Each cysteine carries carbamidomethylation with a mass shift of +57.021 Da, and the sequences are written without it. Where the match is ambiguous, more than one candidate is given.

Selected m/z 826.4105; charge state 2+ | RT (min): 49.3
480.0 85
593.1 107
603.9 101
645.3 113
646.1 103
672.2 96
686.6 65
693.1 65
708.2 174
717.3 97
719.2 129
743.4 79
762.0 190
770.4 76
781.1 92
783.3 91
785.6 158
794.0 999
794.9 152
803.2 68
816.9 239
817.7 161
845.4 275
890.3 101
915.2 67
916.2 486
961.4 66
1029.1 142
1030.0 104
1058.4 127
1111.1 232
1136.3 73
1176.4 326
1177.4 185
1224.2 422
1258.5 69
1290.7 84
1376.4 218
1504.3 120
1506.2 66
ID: M[+15.9949]QN[+0.9840]GGWAFAMIPAIK, very likely, 90%
Chemical formula: C75H114N18O20S2 | Calculated monoisotopic mass: 1650.7898 Da | Error: +10.1 ppm | Matched intensity: 20% | Bonds covered: 6 of 14 | Protein match: PTS system IID component (Man family) (C8U37_10883, A0A2T5IL09) | Species: Trichococcus patagoniensis | Observed mass: 1650.806 Da | Order not shown by the fragments: M1-Q2, N3-W6, F8-A9, P12-K15
Assignments: 672.2 is y6, 890.3 is y8, 961.4 is y9, 1376.4 is y13, 762.0 is b7, 1111.1 is b10, 1224.2 is b11

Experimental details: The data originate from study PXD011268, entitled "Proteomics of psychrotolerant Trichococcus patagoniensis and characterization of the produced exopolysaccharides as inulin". The analysed material came from Trichococcus patagoniensis. Peptides were generated by digestion with trypsin. Acquired on LTQ Orbitrap with CID. Fragment m/z values are accurate only to about 0.5.